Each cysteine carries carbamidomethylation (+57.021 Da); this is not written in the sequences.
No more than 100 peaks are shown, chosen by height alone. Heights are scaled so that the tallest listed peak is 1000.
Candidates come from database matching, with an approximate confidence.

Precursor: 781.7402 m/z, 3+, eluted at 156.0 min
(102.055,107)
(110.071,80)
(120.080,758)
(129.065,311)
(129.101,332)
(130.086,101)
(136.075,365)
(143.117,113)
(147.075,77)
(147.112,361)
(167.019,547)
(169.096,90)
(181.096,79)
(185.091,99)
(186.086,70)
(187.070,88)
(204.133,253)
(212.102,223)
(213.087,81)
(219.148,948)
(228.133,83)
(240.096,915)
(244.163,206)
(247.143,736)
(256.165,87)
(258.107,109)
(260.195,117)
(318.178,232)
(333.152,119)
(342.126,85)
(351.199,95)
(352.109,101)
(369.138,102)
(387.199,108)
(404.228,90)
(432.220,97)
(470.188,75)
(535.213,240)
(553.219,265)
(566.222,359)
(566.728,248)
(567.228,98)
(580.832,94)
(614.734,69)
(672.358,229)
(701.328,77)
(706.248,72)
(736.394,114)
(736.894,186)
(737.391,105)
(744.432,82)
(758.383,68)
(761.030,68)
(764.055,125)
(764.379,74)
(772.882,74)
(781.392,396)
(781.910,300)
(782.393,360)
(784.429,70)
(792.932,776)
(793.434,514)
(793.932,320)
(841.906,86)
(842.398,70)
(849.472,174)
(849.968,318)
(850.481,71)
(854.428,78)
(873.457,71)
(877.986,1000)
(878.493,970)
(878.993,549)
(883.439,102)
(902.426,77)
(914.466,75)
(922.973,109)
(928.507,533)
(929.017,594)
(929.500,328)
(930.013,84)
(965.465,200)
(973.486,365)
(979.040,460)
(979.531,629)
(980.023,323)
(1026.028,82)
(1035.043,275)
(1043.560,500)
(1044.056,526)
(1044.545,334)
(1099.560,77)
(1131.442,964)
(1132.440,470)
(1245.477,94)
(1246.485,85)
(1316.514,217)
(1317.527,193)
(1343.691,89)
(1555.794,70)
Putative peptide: EQETTGILQTQLQEAQRELK, 0.99
Monoisotopic mass: 2342.2078 Da
Mass error: -3.8 ppm
Share of listed intensity explained: 42%
Organism: Homo sapiens
Order not fixed by the main ion series: E1-Q2, T10-E14, A15-E18
Assignments: 147.11 y1, 260.20 y2, 744.43 y6, 672.36 y11 2+, 736.39 y12 2+, 792.93 y13 2+, 849.47 y14 2+, 877.99 y15 2+, 928.51 y16 2+, 979.04 y17 2+, 1043.56 y18 2+, 258.11 b2, 129.10 y1-H2O, 130.09 y1-NH3, 784.43 y13-NH3 2+, 1035.04 y18-NH3 2+, 240.10 b2-H2O, 369.14 b3-H2O, 470.19 b4-H2O, 854.43 b8-H2O, 102.06 a1, 736.89 y12 2+ isotope, 737.39 y12 2+ 2nd isotope, 793.43 y13 2+ isotope, 793.93 y13 2+ 2nd isotope, 849.97 y14 2+ isotope, 878.49 y15 2+ isotope, 878.99 y15 2+ 2nd isotope, 929.02 y16 2+ isotope, 1044.06 y18 2+ isotope

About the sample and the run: The sample was obtained from Homo sapiens. The proteins had been digested by trypsin. How were the ions fragmented? By HCD.